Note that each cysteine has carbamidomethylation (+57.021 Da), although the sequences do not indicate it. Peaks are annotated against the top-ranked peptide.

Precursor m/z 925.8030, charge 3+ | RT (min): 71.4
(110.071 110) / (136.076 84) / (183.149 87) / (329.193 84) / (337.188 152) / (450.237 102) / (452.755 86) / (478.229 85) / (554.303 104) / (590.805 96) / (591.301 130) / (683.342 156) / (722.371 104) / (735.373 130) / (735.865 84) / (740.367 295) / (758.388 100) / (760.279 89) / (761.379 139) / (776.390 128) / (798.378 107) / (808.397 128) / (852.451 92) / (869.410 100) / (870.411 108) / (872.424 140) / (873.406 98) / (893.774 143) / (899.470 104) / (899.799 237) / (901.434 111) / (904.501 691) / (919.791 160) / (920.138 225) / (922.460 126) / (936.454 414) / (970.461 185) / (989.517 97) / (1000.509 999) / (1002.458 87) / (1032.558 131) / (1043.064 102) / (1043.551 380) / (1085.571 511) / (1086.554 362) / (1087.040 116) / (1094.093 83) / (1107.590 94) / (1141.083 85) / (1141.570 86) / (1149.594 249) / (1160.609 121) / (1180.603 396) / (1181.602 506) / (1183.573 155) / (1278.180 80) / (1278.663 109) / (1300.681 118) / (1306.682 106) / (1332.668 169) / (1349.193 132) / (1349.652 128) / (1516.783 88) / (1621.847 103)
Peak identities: none made
Leading candidate: no peptide assigned
Neutral mass: 2774.387 Da

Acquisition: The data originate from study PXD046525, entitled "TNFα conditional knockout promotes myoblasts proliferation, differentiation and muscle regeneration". Taxon: Mus musculus. Sample conditions: material: primary myoblasts; genotype: floxed control (Tnf flox); time: 2 days differentiation; extract: nuclear protein fraction. Proteins were digested with trypsin. The instrument in this experiment was Orbitrap Exploris 480; ions were fragmented by HCD.